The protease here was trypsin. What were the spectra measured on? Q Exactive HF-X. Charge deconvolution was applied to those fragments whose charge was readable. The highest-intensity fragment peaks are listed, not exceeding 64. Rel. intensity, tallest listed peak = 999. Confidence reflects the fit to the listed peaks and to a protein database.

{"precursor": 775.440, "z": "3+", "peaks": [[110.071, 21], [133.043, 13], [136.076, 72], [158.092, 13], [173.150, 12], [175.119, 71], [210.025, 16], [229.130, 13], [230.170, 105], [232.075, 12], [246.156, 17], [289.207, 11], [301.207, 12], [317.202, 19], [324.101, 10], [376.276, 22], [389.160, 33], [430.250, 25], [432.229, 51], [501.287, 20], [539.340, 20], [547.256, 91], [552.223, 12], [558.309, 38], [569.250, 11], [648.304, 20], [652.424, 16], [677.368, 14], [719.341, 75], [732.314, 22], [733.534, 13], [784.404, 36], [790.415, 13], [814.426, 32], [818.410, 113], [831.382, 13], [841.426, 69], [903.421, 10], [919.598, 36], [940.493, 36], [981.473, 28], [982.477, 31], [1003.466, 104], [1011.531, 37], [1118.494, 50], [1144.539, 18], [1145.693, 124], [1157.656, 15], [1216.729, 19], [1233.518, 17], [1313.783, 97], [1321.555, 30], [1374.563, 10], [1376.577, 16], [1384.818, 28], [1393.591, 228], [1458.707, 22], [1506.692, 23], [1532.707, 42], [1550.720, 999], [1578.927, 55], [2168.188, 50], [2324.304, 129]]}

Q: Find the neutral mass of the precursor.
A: The neutral mass is 2323.298 Da, from (m/z − 1.00728) × 3.

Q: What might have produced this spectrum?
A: (+229.16)-AEAGPEGVAPAPEGEK(+229.16)K(+229.16) [99%]

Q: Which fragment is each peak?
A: y1 376.276 | y2 733.534 | y4 919.598 | y6 1145.693 | y7 1216.729 | y8 1313.783 | y9 1384.818 | b1 301.207 | b2 430.250 | b3 501.287 | b4 558.309 | b6 784.404 | b7 841.426 | b8 940.493 | b9 1011.531 | parent 2324.304 | cleaved tag 230.170